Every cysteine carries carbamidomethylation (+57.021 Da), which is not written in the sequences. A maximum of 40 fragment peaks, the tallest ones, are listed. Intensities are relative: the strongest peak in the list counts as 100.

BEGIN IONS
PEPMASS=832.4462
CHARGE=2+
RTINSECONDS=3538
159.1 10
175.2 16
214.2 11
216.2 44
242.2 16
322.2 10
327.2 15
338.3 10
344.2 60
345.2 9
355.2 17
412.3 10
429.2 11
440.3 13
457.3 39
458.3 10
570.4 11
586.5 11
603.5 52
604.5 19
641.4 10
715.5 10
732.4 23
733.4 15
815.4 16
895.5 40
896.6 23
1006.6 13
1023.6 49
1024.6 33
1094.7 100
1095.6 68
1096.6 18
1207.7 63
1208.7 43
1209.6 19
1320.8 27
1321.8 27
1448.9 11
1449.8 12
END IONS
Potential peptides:
1. SQQLLAQYEPLAFR: 0.99
Mods: none
Molecular formula: C76H118N20O22
Precursor mass error: +2.9 ppm
Explained intensity: 85%
Bonds covered: 10 of 13
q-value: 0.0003
Protein's organism: Trypanosoma brucei
Precursor neutral mass: 1662.878 Da
Residues whose order the peaks leave open: S1-Q2, P10-A12
Explained peaks: 175.2 [y1+] | 216.2 [b2+] | 322.2 [y2+] | 327.2 [b3-NH3+] | 344.2 [b3+] | 429.2 [a4+] | 440.3 [b4-NH3+] | 457.3 [b4+] | 458.3 [b4+ iso1] | 570.4 [b5+] | 586.5 [y5-NH3+] | 603.5 [y5+] | 604.5 [y5+ iso1] | 641.4 [b6+] | 715.5 [y6-NH3+] | 732.4 [y6+] | 895.5 [y7+] | 896.6 [y7+ iso1] | 1006.6 [y8-NH3+] | 1023.6 [y8+] | 1024.6 [y8+ iso1] | 1094.7 [y9+] | 1095.6 [y9+ iso1] | 1207.7 [y10+] | 1208.7 [y10+ iso1] | 1320.8 [y11+] | 1321.8 [y11+ iso1] | 1448.9 [y12+] | 1449.8 [y12+ iso1]

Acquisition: The sample derives from Trypanosoma brucei. The study asks how the organizer protein RESC14 shapes protein interactions within the RNA editing substrate binding complex in Trypanosoma brucei mitochondria. RESC6 and RESC8 were TurboID-tagged in a RESC14 RNAi background, biotinylated mitochondrial proteins were pulled down with streptavidin, and the parental 29-13 cells served as the negative control. The sample: strain: procyclic form 29-13; material: mitochondrial extract; extract: streptavidin pulldown of biotinylated proteins; genotype: RESC6-TurboID, RESC14 RNAi. Proteins were subjected to digestion with trypsin. MS/MS on Orbitrap Fusion Lumos, fragmentation by HCD. Low-resolution MS/MS; allow 0.5 m/z on fragment masses.